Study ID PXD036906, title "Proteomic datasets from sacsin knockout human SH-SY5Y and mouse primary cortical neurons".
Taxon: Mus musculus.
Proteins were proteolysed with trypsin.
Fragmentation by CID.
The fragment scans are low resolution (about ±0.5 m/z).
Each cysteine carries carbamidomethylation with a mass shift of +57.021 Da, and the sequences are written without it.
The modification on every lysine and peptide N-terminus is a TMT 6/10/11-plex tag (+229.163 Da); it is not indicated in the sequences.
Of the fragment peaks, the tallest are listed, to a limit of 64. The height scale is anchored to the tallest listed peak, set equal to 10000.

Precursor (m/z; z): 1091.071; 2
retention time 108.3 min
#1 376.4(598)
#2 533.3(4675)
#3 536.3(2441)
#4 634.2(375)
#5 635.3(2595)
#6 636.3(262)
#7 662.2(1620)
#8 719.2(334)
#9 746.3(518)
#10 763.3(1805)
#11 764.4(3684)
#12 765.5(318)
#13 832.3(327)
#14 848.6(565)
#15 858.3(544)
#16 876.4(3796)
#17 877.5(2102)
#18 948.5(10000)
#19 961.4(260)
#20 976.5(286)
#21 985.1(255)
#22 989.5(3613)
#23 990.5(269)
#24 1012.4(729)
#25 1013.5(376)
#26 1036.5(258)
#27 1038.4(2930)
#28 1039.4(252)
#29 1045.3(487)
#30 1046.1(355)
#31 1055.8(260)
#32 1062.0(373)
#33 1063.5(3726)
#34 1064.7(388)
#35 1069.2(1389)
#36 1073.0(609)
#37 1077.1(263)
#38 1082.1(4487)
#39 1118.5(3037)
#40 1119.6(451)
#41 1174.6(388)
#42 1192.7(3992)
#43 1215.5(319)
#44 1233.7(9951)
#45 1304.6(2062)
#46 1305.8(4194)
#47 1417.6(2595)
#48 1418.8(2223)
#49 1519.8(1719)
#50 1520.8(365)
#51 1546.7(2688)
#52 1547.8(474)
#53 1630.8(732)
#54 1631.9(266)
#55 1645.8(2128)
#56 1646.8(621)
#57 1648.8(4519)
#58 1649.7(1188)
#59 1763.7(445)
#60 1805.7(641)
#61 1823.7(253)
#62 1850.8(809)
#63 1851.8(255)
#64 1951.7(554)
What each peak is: y1 +K = 376.4, y2 +C = 536.3, y3 +V = 635.3, y4 +E = 764.4, y6 +AI = 948.5, y7 +D = 1063.5, y8 +E = 1192.7, y9 +L = 1305.8, y11 +TL = 1519.8, y12 +E = 1648.8, y13 +D = 1763.7, y14 +S = 1850.8, b3 +TSD = 533.3, b4 +E = 662.2, b5 +T = 763.3, b6 +L = 876.4, b7 +L = 989.5, b8 +E = 1118.5, b9 +D = 1233.7, b10 +A = 1304.6, b11 +I = 1417.6, b12 +E = 1546.7, b13 +V = 1645.8, b14 +C = 1805.7, y8-H2O = 1174.6, y12-H2O = 1630.8, b6-H2O = 858.3, b9-H2O = 1215.5, a4 = 634.2, a7 = 961.4, parent-H2O++ = 1082.1, y3 13C = 636.3, y4 13C = 765.5, b7 13C = 990.5, b8 13C = 1119.6, y11 13C = 1520.8, b12 13C = 1547.8, b13 13C = 1646.8, y12 13C = 1649.7, y14 13C = 1851.8
Best candidate: TSDETLLEDAIEVCK
How sure: 0.99
PTMs: only the fixed ones; Explained intensity: 84%; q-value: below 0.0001; Protein match: Ubiquitin carboxyl-terminal hydrolase isozyme L3 (Uchl3, Q9JKB1); Residues: 196-210; Order taken from the database: none